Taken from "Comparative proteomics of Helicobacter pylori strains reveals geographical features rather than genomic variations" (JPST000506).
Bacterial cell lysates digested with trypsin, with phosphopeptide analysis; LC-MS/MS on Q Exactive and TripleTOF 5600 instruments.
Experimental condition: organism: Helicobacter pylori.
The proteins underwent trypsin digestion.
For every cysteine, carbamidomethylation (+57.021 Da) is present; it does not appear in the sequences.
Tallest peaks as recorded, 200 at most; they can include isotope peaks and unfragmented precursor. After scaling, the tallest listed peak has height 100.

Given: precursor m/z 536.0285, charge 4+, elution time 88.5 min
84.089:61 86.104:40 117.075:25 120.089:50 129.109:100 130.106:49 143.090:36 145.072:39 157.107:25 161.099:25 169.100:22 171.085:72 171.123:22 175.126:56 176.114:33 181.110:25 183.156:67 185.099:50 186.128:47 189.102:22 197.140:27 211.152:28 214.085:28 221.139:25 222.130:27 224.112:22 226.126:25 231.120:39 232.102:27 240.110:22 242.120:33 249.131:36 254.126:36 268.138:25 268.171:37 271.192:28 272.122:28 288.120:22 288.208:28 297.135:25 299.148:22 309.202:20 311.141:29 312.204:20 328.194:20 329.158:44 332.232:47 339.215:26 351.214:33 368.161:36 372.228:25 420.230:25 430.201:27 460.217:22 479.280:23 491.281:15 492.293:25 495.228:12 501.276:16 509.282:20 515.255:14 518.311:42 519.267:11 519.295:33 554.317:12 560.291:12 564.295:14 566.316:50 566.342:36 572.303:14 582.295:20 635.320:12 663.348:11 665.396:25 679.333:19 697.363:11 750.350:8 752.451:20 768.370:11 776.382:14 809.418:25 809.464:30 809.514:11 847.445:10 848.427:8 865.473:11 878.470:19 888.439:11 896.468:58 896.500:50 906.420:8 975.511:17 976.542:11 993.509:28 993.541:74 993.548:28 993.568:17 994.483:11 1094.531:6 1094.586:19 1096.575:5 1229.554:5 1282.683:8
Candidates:
- SGSTPLGASTSTTPSGSVSFGKK (high)
Modifications: none | Explained intensity: 15% | Neutral mass: 2140.085 Da | Order not fixed by the main ion series: S1-P5, L6-T10, S11-T12, G16-S17, S19-F20, G21-K23
Peak annotations: 993.541 is y10, 896.468 is y9, 332.232 is y3, 566.342 is y5, 809.464 is y8, 214.085 is b3-H2O, 430.201 is b5, 665.396 is y6, 582.295 is b7-H2O, 878.470 is y9-H2O, 1094.586 is y11, 975.511 is y10-H2O, 847.445 is y18-H2O++, 1282.683 is y13